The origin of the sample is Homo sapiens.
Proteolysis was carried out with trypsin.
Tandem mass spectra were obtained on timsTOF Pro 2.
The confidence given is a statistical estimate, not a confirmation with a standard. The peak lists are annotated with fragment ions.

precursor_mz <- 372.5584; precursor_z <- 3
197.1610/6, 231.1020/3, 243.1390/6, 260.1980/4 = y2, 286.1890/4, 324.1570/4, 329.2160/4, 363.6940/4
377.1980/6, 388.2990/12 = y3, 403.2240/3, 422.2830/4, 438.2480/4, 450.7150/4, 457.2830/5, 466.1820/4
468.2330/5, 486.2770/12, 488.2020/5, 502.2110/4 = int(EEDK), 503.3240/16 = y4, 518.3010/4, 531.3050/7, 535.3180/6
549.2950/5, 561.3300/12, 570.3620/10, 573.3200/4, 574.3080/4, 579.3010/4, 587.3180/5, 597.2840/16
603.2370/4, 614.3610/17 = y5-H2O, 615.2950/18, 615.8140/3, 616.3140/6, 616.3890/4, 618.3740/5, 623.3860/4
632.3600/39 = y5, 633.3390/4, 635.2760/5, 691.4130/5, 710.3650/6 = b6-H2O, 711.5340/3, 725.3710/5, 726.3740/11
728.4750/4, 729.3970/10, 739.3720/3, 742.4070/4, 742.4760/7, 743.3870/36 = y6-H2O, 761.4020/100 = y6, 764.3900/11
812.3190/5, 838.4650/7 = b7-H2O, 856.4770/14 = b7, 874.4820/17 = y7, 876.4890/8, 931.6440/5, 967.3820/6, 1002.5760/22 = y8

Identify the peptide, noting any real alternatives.
LKIEEDKLK, 99%